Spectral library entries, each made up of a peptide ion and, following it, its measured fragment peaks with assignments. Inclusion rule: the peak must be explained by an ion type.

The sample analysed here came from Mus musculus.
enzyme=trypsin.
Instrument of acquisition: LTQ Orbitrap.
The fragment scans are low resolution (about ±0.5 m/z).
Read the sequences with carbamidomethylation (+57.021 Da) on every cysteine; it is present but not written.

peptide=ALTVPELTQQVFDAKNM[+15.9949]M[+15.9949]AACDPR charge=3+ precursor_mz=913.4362
272.2 3 y2+
367.2 7 b4-H2O+
385.2 3 b4+
785.7 25 y20+++
1097.5 2 y9+
1177.5 100 y20++
1225.3 11 b22-H2O++ or y10+
1227.3 5 y21++
1234.3 15 b22++
Estimated confidence: 99%

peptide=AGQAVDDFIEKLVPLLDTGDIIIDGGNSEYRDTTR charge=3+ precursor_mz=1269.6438
628.4 73 y11++ or y17+++
811.5 7 y6+
855.5 33 b16++ or y15++
917.4 5 b9+
992.0 35 y18++ or b19++
1198.6 6 y10+
1211.1 54 y22++
1212.0 100 b34+++
1251.6 12 y23-H2O++
1255.6 38 y11+
1256.6 25 y11+ 13C
1260.4 13 y23++
1287.6 11 b12+
1317.2 22 y24++
1381.1 17 y25++
1386.6 33 b13+
1446.0 20 y26++
1502.4 6 y27++
1575.8 6 y28++
1633.5 12 y29++
1691.0 9 y30++
1691.7 12 y15-H2O+ or b16-H2O+
1716.3 21 b32++
1824.9 20 y16+ or b17+
Estimated confidence: 99%